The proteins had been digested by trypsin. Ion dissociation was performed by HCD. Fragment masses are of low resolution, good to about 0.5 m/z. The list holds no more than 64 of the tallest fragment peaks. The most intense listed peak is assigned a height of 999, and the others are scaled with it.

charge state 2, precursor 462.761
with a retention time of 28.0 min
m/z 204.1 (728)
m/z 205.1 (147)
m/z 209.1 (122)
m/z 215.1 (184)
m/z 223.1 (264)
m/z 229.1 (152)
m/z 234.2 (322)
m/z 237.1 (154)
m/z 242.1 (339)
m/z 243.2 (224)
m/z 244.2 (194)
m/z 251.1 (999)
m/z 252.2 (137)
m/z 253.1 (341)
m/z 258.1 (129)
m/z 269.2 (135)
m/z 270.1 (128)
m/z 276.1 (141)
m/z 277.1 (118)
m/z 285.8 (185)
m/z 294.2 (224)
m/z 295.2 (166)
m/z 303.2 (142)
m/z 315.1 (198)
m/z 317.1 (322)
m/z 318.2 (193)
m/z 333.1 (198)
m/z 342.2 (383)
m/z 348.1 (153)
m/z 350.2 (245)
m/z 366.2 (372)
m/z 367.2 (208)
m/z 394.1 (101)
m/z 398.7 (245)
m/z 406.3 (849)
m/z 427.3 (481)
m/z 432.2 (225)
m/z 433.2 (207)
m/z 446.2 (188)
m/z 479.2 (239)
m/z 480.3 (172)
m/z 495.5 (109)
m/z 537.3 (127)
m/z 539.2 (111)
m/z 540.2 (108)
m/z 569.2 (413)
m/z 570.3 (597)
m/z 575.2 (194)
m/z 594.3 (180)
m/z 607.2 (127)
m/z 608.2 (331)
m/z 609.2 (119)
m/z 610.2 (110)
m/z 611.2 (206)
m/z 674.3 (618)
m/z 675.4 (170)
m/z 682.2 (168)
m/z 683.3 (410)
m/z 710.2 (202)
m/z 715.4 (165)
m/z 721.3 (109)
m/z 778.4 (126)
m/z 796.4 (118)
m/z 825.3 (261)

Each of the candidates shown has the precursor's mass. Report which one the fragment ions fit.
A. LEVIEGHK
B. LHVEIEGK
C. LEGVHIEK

Option B. Looking at matched b and y ions, we get 5 for A, 11 for B and 5 for C.

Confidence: near certain, 99%
Marked peaks:
b2 251.1
y7++ 406.3
y2 204.1
y6 674.3
a2 223.1
b3 350.2
b4 479.2
y3-H2O 315.1
y3 333.1
y5 575.2
y4 446.2
y6 iso1 675.4
b7 778.4
b6 721.3